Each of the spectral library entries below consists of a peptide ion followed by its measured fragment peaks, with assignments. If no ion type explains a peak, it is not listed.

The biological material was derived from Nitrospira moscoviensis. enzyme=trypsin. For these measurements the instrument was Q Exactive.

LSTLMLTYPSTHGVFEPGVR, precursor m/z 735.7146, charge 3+
173.127=133 <a2>
175.119=326 <y1>
183.112=99 <b2-H2O>
187.143=397 <internal TL-CO>
197.127=128 <internal TL-H2O>
201.123=101 <b2>
215.138=302 <internal TL>
217.136=292 <internal LM-CO>
237.121=204 <internal TY-CO>
245.130=333 <internal LM>
265.117=78 <internal TY>
284.159=887 <b3-H2O>
302.170=238 <b3>
328.168=257 <internal TLM-H2O>
346.177=170 <internal TLM>
387.256=67 <a4>
395.200=112 <internal THGV>
397.242=136 <b4-H2O>
411.233=99 <y4-NH3>
415.250=80 <b4>
428.259=977 <y4>
433.207=102 <internal STLM>
499.263=228 <y9 2+>
541.279=80 <y10-NH3 2+>
549.785=101 <y10 2+>
557.302=83 <y5>
579.284=100 <internal PSTHGV>
593.301=86 <y11 2+>
632.822=84 <y12-H2O 2+>
641.827=999 <y12 2+>
704.370=269 <y6>
723.357=265 <y13 2+>
773.887=213 <y14 2+>
803.435=132 <y7>
821.912=60 <y15-NH3 2+>
830.426=113 <y15 2+>
860.456=807 <y8>
997.513=332 <y9>
1037.511=71 <y19-H2O 2+>
1098.558=111 <y10>
1185.603=119 <y11>
1282.647=772 <y12>
1445.697=122 <y13>
Posterior probability: 0.99